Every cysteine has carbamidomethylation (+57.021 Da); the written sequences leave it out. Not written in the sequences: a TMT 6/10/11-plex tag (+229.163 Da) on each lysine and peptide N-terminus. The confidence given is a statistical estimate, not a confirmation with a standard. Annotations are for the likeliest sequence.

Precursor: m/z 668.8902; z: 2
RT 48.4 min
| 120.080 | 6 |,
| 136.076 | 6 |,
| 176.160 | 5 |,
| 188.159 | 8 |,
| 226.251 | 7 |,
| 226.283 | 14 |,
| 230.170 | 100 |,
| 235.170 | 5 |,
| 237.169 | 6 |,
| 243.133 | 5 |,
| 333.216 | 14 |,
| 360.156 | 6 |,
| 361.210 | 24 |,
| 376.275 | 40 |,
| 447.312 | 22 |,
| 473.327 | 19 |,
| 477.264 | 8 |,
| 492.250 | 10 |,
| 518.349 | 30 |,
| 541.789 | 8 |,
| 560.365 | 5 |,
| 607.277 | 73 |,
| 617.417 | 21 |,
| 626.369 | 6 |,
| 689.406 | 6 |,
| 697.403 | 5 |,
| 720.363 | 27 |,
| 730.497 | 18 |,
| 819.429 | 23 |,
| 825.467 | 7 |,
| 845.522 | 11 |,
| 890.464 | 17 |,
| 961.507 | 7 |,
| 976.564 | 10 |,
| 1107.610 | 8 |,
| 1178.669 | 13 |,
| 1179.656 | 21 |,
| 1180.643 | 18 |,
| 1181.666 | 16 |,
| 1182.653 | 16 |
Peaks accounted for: cleaved tag (230.170), a(1) (333.216), MDI internal (360.156), b(1) (361.210), y(1) (376.275), y(2) (447.312), b(2) (492.250), y(3) (518.349), b(3) (607.277), y(4) (617.417), b(4) (720.363), y(5) (730.497), b(5) (819.429), y(6) (845.522), b(6) (890.464), b(7) (961.507), y(7) (976.564)
Top hit: MMDIVAAK [99%]
Modifications: only the fixed ones
Chemical formula: C53[13C]8H107N11[15N]2O15S2
Mass error: -0.1 ppm
Backbone bonds with an ion: 7 of 7
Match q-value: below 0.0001
Source protein: Thyroid receptor-interacting protein 11 (TRIP11, Q15643)
Protein's organism: Homo sapiens
Precursor neutral mass: 1335.766 Da
Order taken from the database: none

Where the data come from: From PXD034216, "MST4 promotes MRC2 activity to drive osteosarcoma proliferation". Sample source (organism): Homo sapiens. Recorded for this sample: strain: SaOS-2; material: osteosarcoma cells; tmt mix: MST4 overexpression and empty vector control, three replicates each. The peptides come from proteins digested with trypsin. Instrument = Orbitrap Fusion; fragmentation = HCD.